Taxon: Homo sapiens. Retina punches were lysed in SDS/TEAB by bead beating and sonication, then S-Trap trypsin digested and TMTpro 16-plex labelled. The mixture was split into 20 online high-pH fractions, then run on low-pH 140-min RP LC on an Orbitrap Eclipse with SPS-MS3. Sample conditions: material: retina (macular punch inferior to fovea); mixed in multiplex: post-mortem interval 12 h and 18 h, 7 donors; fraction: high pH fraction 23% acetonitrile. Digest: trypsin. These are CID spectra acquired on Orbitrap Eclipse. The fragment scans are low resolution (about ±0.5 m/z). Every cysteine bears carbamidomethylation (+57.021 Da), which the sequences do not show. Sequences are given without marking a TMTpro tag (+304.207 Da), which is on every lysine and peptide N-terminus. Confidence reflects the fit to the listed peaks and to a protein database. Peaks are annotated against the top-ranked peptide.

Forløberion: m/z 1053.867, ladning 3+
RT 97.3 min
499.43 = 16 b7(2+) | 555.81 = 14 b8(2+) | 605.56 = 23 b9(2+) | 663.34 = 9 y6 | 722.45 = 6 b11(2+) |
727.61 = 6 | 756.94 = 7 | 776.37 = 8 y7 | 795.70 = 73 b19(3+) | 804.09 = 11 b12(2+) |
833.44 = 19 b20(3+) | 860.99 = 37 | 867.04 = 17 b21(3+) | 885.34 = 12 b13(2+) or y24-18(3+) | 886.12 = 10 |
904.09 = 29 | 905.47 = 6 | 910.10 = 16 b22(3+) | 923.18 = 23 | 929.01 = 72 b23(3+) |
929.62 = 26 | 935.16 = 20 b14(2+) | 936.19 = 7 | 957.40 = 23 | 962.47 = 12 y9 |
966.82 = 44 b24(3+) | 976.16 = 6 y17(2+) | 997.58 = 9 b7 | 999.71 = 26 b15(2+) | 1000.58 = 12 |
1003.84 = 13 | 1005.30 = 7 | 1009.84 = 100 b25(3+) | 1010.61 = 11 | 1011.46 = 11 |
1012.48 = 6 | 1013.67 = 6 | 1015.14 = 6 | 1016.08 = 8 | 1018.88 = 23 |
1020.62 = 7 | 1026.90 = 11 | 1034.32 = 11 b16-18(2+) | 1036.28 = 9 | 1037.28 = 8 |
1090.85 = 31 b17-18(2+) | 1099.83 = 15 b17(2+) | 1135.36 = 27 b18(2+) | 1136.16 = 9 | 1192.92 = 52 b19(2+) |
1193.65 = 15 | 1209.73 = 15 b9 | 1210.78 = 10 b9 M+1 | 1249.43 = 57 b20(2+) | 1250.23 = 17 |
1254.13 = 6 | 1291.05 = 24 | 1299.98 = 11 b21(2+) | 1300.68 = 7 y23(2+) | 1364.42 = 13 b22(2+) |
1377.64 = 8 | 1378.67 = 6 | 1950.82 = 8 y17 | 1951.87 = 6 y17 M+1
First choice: LAAGQHDLVPHYYVESIADLTEGLED - high, 99%
PTMs: only the fixed ones; Formula: C135[13C]7H216N32[15N]2O47; Monoisotopic mass: 3158.5733 Da; Backbone bonds with an ion: 17 of 25; Measured neutral mass: 3158.579 Da; Residues whose order the peaks leave open: L1-A3, G4-D7, P10-H11, Y13-V14, S16-I17